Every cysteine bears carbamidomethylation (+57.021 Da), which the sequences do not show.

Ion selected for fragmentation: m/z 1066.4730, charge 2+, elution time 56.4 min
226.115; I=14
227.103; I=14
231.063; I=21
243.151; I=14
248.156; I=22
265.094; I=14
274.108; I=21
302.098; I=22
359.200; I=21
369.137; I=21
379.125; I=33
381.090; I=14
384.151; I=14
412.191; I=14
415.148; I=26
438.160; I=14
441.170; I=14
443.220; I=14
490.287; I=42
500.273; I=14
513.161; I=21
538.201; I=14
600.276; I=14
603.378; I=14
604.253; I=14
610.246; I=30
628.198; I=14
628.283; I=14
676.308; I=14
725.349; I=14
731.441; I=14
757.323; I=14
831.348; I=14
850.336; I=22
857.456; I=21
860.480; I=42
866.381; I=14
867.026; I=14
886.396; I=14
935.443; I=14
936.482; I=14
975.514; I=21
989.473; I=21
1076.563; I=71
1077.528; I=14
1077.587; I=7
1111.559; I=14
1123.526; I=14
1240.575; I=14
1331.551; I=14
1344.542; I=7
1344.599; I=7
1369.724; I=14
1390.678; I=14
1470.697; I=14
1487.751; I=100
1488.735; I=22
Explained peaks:
231.063,b2
248.156,y2
274.108,a3
302.098,b3
359.200,y3-H2O
490.287,y4
513.161,b5-NH3
603.378,y5
628.198,b6-NH3
731.441,y6
757.323,int(PQWSEE)
860.480,y7
1076.563,y9
1390.678,y11
1470.697,y12-NH3
1487.751,y12
Top hit: DDANNDPQWSEEQLLETK, 0.99
Modifications: none | Elemental formula: C89H134N24O37 | Theoretical neutral mass: 2130.9342 Da | Bond coverage: 10 of 17

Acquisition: The specimen is from Oncorhynchus mykiss. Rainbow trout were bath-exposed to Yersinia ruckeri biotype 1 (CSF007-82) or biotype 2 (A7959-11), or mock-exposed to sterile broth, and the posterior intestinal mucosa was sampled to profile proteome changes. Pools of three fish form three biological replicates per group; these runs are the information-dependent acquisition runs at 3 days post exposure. Sample conditions: material: posterior intestinal mucosa; treatment: Yersinia ruckeri biotype 2 (A7959-11) bath exposure; time: 3 days post exposure; extract: FASP tryptic digest. Proteins were cut into peptides with trypsin. The mass spectrometer used for acquisition was TripleTOF 5600.